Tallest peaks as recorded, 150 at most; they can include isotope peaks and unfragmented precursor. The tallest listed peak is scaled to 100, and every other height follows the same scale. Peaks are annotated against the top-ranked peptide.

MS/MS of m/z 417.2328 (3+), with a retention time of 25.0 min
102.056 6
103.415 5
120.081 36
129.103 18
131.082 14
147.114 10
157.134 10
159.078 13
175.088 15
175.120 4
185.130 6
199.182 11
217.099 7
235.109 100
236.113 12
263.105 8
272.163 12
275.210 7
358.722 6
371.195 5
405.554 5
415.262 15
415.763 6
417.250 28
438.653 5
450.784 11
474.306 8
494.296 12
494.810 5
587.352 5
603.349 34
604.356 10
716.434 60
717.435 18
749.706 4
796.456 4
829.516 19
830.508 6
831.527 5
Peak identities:
* 147.114 = y1
* 275.210 = y2
* 474.306 = y4
* 603.349 = y5
* 716.434 = y6
* 358.722 = y6++
* 829.516 = y7
* 415.262 = y7++
* 450.784 = y8++
* 494.296 = y9++
* 263.105 = b2
* 129.103 = y1-H2O
* 235.109 = a2
* 131.082 = int(SA-CO)
* 157.134 = int(AI-CO)
* 159.078 = int(SA)
* 185.130 = int(AI)
* 272.163 = int(SAI)
* 371.195 = int(IEQ)
* 102.056 = imm. E
* 120.081 = imm. F
* 236.113 = a2 iso1
* 415.763 = y7++ iso1
* 604.356 = y5 iso1
* 717.435 = y6 iso1
Top hit: DFSAIIEQAKK (99%)
Mods: none
Calculated mass: 1248.6714 Da
Explained intensity: 81%
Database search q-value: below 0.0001
From protein: Hydroxylamine reductase (hcp, A0A8S0W699)
Order taken from the database: D1-F2, Q8-A9

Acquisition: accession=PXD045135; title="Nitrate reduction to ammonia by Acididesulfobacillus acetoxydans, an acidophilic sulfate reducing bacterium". The biological material was derived from Acididesulfobacillus acetoxydans. The protease here was trypsin. How were the spectra acquired? On Orbitrap Exploris 480, using HCD.